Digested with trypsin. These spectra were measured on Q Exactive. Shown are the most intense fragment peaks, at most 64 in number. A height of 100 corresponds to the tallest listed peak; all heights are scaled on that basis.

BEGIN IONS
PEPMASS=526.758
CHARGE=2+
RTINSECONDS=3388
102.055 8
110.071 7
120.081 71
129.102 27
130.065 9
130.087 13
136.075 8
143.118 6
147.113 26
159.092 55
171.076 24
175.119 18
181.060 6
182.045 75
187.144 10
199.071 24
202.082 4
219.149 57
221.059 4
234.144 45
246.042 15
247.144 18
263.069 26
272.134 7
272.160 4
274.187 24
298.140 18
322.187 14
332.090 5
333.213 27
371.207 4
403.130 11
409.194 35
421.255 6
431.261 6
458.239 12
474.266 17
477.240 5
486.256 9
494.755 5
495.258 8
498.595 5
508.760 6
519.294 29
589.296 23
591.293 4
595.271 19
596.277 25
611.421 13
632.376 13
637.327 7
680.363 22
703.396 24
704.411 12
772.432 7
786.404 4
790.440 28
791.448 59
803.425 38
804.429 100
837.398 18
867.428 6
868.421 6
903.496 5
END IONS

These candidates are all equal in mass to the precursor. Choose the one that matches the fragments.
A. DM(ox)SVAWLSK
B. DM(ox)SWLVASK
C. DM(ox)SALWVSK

DM(ox)SALWVSK, candidate C. Matched b and y ions by option: 4 for A, 4 for B and 7 for C.

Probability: 99%
Identified fragments:
y1-H2O: 129.102
y1-NH3: 130.087
y1: 147.113
W immonium: 159.092
b2-CH4SO: 199.071
y2: 234.144
b2: 263.069
internal SAL: 272.160
b3-H2O: 332.090
y3: 333.213
internal ALW: 371.207
b4-H2O: 403.130
internal SALW: 458.239
precursor-CH4SO++: 494.755
y4: 519.294
y5: 632.376
y7-H2O: 772.432
y7: 790.440